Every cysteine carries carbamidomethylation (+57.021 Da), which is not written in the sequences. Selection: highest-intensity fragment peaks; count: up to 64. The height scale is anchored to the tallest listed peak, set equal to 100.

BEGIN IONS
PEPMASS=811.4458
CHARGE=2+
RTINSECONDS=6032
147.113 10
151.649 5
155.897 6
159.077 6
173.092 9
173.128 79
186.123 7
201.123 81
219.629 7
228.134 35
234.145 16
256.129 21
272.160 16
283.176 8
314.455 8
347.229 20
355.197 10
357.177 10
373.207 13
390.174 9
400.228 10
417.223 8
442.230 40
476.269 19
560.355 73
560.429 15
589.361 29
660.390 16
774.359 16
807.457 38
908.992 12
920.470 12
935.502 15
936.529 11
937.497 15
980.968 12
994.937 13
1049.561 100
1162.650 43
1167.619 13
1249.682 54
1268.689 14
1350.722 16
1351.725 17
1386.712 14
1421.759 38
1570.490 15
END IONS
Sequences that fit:
* SLATSINQFALELSK (prob. 99%)
Modified residues: none
Theoretical neutral mass: 1620.8723 Da
Organism: Homo sapiens
Neutral mass: 1620.877 Da
Order taken from the database: S1-L2, N7-Q8
What each peak is: 1049.561: y9, 201.123: b2, 173.128: a2, 1249.682: y11, 1162.650: y10, 442.230: b5-H2O, 1421.759: y13, 807.457: y7, 228.134: internal IN, 589.361: y5, 347.229: y3, 476.269: y4, 1351.725: y12+i, 272.160: b3, 234.145: y2, 1350.722: y12, 660.390: y6, 373.207: b4, 355.197: b4-H2O, 147.113: y1, 390.174: internal NQF, 173.092: internal AT

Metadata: The biological source of the sample is Homo sapiens. The sample: strain: NB4; material: cells; medium: RPMI-1640; method: label-free nanoLC-MS/MS, Q Exactive, Top10 HCD. The data were collected using HCD fragmentation.